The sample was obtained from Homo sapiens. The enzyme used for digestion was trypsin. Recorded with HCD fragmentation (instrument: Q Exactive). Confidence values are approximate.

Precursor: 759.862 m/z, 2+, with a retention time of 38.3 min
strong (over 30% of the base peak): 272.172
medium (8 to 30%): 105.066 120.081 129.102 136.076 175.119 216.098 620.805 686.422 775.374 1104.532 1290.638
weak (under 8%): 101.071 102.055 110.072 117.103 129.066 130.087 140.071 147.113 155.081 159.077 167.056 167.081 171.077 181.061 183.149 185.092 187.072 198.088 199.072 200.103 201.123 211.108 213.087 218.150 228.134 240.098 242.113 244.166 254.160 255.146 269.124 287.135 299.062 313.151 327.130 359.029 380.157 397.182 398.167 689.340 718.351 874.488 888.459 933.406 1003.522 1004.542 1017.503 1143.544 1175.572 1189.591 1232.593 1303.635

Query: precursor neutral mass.
1517.709 Da [(m/z − 1.00728) × 2].

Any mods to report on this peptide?
No reportable modification.

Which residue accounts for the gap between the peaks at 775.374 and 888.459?
Here the gap is 113.085, a match for leucine or isoleucine (L/I) with its residue mass of 113.084.

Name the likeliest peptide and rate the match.
1. SQAGASELGPFSDPR, 0.99

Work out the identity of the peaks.
imm Q 101.071 | imm E 102.055 | imm F 120.081 | internal AG 129.066 | internal GP 155.081 | internal AS 159.077 | y1 175.119 | internal DP-CO 185.092 | b2-H2O 198.088 | b2-NH3 199.072 | internal QA 200.103 | internal DP 213.087 | b2 216.098 | y2-H2O 254.160 | y2-NH3 255.146 | b3-H2O 269.124 | y2 272.172 | b3 287.135 | b4-NH3 327.130 | b5-H2O 397.182 | b5-NH3 398.167 | y6 718.351 | y7 775.374 | y8 888.459 | y9 1017.503 | y10 1104.532 | y11 1175.572 | y12 1232.593 | y13 1303.635